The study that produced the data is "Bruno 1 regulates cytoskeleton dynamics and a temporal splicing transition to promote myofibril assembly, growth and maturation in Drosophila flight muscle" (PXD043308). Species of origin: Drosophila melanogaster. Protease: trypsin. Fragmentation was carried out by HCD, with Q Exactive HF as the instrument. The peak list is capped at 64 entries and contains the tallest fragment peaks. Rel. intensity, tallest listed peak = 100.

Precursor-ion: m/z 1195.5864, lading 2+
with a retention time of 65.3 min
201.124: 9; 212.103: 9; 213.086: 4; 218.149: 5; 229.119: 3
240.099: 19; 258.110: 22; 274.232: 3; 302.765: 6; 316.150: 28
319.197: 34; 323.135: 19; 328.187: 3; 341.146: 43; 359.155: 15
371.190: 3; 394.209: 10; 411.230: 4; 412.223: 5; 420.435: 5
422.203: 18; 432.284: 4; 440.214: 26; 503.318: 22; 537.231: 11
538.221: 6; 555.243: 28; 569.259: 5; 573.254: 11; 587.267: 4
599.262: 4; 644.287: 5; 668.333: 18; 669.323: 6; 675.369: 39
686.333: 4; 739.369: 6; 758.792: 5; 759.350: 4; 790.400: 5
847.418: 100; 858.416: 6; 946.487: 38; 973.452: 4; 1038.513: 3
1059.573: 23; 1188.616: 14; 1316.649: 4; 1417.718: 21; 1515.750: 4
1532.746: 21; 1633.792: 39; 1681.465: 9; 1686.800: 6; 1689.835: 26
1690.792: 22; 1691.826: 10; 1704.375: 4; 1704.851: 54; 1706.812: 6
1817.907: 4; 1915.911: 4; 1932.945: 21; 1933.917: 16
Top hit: EQTVDIATDTQELVGDGDAITAK
Estimated probability: 99%
PTMs: none; Calculated monoisotopic mass: 2389.1496 Da; Precursor mass error: +3.6 ppm; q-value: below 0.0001; Protein: GH01188p (Dmel\CG5886, Q9VBL3); Protein's organism: Drosophila melanogaster; Observed mass: 2389.158 Da
Matched peaks: 201.124 = y2-NH3, 218.149 = y2, 229.119 = internal DI, 240.099 = b2-H2O, 258.110 = b2, 316.150 = internal TVD, 319.197 = y3, 328.187 = internal VDI, 341.146 = b3-H2O, 359.155 = b3, 432.284 = y4, 440.214 = b4-H2O, 503.318 = y5, 555.243 = b5-H2O, 573.254 = b5, 668.333 = b6-H2O, 675.369 = y7, 686.333 = b6, 739.369 = b7-H2O, 790.400 = y8, 847.418 = y9, 858.416 = b8, 946.487 = y10, 973.452 = b9, 1059.573 = y11, 1188.616 = y12, 1417.718 = y14, 1532.746 = y15, 1633.792 = y16, 1686.800 = y17-H2O, 1704.851 = y17, 1817.907 = y18, 1915.911 = y19-NH3, 1932.945 = y19